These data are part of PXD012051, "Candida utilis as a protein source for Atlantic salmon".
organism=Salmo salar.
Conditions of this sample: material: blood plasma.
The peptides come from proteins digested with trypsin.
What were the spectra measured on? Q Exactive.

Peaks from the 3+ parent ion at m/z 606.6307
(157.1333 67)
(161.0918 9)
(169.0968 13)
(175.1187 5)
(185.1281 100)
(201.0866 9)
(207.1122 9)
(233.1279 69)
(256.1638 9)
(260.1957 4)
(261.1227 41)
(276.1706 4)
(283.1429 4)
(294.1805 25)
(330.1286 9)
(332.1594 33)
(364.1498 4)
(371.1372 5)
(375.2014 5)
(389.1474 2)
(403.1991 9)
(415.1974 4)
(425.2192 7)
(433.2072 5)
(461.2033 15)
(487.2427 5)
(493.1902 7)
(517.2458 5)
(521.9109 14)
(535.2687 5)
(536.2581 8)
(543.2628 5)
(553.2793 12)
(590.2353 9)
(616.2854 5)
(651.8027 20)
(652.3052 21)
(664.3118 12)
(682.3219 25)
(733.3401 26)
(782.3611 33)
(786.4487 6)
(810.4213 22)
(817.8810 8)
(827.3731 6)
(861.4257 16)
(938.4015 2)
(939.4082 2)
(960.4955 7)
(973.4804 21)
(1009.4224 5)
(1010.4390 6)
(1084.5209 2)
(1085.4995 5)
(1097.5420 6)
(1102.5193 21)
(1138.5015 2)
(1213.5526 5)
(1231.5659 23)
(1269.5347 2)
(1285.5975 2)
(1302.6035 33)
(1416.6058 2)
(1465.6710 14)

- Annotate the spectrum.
  * 294.18 = y2 +FK
* 425.22 = y3 +M
* 553.28 = y4 +Q
* 682.32 = y5 +E
* 810.42 = y6 +K
* 973.48 = y7 +Y
* 487.24 = y7 2+
* 1102.52 = y8 +E
* 1231.57 = y9 +E
* 616.29 = y9 2+
* 1302.60 = y10 +A
* 651.80 = y10 2+
* 1465.67 = y11 +Y
* 733.34 = y11 2+
* 185.13 = b2 +LA
* 256.16 = b3 +A
* 276.17 = y2-H2O
* 535.27 = y4-H2O
* 536.26 = y4-NH3
* 664.31 = y5-H2O
* 1084.52 = y8-H2O
* 1085.50 = y8-NH3
* 1213.55 = y9-H2O
* 157.13 = a2
* 169.10 = internal AP
* 201.09 = internal AE
* 233.13 = internal PY-CO
* 261.12 = internal PY
* 330.13 = internal AEE
* 332.16 = internal APY
* 364.15 = internal YAE
* 371.14 = internal EQM-H2O
* 389.15 = internal EQM
* 403.20 = internal AAPY
* 461.20 = internal PYAE
* 493.19 = internal YAEE
* 517.25 = internal KEQM
* 652.31 = y10 2+ 13C

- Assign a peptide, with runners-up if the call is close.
  LAAPYAEEYKEQMFK
Conf.: 0.99

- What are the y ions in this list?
  y2, y3, y4, y5, y6, y7, y8, y9, y10 and y11.

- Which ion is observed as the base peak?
  m/z 185.1281 corresponds to b2, i.e. the first 2 residues (LA), charge 1+.

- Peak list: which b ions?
  b2 and b3.